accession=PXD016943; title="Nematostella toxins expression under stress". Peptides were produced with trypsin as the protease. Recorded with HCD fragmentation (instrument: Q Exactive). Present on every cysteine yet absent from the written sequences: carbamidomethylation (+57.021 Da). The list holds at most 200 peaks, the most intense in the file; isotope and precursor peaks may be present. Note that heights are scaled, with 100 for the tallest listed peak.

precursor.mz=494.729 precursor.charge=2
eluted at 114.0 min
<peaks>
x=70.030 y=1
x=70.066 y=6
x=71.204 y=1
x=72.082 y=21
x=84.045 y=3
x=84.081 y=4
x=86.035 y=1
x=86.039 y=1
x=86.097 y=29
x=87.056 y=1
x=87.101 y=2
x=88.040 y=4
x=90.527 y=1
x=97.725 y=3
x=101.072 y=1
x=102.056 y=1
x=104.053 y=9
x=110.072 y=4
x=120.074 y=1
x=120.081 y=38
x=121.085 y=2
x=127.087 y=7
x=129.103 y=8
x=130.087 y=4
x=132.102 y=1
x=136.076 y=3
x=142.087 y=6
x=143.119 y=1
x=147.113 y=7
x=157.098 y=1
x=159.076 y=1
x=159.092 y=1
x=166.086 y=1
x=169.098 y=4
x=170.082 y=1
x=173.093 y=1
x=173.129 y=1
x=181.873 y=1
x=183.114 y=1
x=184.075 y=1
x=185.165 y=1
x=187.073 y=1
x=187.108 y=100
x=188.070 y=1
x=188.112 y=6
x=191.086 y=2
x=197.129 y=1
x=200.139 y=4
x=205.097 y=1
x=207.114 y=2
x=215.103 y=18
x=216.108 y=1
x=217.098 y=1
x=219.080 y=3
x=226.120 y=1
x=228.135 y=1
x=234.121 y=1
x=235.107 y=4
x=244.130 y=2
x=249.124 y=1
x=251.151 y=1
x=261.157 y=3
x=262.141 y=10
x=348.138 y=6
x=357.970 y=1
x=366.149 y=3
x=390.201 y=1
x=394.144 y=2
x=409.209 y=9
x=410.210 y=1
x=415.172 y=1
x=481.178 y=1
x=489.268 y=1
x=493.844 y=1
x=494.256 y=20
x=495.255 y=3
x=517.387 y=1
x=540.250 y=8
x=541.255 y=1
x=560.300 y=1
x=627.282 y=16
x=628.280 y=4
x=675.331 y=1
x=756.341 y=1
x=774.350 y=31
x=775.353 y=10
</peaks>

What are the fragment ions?
187.11 (a2), 120.08 (Imm-F), 774.35 (y6), 72.08 (Imm-V), 215.10 (b2), 627.28 (y5), 775.35 (y6 isotope), 262.14 (y2), 409.21 (y3), 104.05 (Imm-M), 540.25 (y4), 129.10 (y1-H2O), 147.11 (y1), 348.14 (int FSM-H2O), 188.11 (a2 isotope), 235.11 (int FS), 88.04 (a1), 130.09 (y1-NH3), 84.08 (Imm-K-NH3), 366.15 (int FSM), 219.08 (int SM), 191.09 (int SM-CO), 394.14 (int MFD), 244.13 (y2-H2O), 207.11 (int FS-CO), 121.09 (Imm-F isotope), 756.34 (y6-H2O), 410.21 (y3 isotope), 481.18 (int SMFD), 217.10 (int FS-H2O), 541.26 (y4 isotope), 216.11 (b2 isotope)

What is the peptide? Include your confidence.
DVFSMFDK, probability 0.99

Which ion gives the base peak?
The peak at m/z 187.108 is the ion a2, which here means the first 2 residues (DV), charge 1+, minus CO.

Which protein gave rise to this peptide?
EF-hand domain-containing protein (NEMVEDRAFT_v1g247005, A7SRU9), residues 11 to 18.

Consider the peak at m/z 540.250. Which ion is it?
Ion y4 is the peak at m/z 540.250: the last 4 residues (MFDK), charge 1+.

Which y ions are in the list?
y1, y2, y3, y4, y5 and y6.